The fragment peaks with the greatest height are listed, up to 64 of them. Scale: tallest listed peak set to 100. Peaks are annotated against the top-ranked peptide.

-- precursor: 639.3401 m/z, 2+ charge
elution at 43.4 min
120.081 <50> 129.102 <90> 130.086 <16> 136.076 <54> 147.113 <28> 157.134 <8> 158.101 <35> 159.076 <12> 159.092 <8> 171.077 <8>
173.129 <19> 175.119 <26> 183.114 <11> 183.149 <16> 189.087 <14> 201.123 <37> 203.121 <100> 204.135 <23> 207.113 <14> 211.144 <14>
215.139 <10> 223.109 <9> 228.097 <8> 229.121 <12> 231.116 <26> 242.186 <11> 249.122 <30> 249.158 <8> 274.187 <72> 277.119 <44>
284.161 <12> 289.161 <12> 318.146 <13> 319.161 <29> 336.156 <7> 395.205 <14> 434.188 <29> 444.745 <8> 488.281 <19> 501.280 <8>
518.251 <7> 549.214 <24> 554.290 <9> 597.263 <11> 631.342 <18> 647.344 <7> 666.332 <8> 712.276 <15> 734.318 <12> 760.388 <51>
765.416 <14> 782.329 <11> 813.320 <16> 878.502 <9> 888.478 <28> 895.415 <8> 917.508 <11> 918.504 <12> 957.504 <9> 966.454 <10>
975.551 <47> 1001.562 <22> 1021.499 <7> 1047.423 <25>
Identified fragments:
120.081,imm F
175.119,y1
249.122,a2
274.187,y2
277.119,b2
444.745,y7++
501.280,y8++
518.251,y4
631.342,y5
647.344,b5
760.388,y6
888.478,y7
1001.562,y8
Sequence: FELKEIEDVR
Conf.: 99%
Modified residues: none
Share of listed intensity explained: 27%
Cleavages seen: 7 of 9
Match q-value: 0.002
Order not shown by the fragments: F1-E2, E7-D8

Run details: Experimental condition: organism: Metallosphaera javensis and Candidatus Micrarchaeota ARM-1; material: whole cells; treatment: co-culture with symbiont ARM-1. For digestion, trypsin was used. Acquisition: HCD on Orbitrap Exploris 480.